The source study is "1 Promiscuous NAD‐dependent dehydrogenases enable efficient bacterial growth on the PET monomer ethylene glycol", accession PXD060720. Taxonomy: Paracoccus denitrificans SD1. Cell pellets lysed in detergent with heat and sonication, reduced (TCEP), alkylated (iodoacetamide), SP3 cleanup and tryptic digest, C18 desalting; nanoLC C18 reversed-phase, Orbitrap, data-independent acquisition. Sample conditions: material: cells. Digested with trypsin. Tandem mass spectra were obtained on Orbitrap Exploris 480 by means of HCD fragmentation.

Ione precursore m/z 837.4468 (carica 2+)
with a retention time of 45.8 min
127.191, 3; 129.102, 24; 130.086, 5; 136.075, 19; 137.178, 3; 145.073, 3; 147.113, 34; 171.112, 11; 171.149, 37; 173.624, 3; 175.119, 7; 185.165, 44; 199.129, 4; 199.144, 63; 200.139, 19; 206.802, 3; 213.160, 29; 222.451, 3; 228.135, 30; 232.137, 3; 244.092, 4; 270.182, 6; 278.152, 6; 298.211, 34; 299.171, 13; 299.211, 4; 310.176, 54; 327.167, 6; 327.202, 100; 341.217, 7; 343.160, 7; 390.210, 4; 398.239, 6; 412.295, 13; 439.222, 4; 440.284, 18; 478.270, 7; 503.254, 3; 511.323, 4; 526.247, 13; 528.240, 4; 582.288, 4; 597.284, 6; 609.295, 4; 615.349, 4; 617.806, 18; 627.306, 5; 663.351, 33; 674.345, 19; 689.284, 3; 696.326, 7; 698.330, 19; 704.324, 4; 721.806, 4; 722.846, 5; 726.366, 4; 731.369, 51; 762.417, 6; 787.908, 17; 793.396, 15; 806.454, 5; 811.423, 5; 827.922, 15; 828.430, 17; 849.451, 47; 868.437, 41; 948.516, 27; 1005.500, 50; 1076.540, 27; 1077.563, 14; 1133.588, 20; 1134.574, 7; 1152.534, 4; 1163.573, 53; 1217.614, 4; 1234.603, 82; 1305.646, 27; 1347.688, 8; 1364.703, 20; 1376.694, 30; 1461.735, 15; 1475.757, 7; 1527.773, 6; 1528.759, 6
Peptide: VINIASAHGLTASEYK (near certain, 99%)
PTMs: none
Formula: C74H120N20O24
Calculated monoisotopic mass: 1672.8784 Da
Precursor error: +0.4 ppm
Bonds covered: 15 of 15
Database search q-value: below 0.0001
Protein: 3-hydroxybutyrate dehydrogenase (Pden_0932, A1B0J9)
Protein positions: 137-152
Observed mass: 1672.879 Da
Order not shown by the fragments: none
What each peak is: 129.102 -> y1-H2O, 130.086 -> y1-NH3, 136.075 -> Imm-Y, 147.113 -> y1, 171.112 -> internal GL, 185.165 -> a2, 200.139 -> internal IN-CO, 213.160 -> b2, 228.135 -> internal IN, 299.171 -> internal NIA, 299.211 -> a3, 310.176 -> y2, 327.202 -> b3, 341.217 -> internal INI, 439.222 -> y3, 440.284 -> b4, 503.254 -> y9++, 511.323 -> b5, 526.247 -> y4, 582.288 -> y11++, 597.284 -> y5, 609.295 -> y12-NH3++, 617.806 -> y12++, 674.345 -> y13++, 698.330 -> y6, 722.846 -> y14-NH3++, 731.369 -> y14++, 787.908 -> y15++, 793.396 -> y7-H2O, 806.454 -> b8, 811.423 -> y7, 828.430 -> prec-H2O++, 868.437 -> y8, 1005.500 -> y9, 1076.540 -> y10, 1163.573 -> y11, 1234.603 -> y12, 1347.688 -> y13, 1364.703 -> b14, 1461.735 -> y14, 1527.773 -> b15
Another precursor seems to contribute: VVVAGDGQVSVGQTVMK, 2+, precursor 837.45. Ions: 199.144 -> b2, 278.152 -> y2, 298.211 -> b3, 478.270 -> y4, 663.351 -> y6, 762.417 -> y7, 849.451 -> y8, 948.516 -> y9, 1305.646 -> y13, 1475.757 -> y15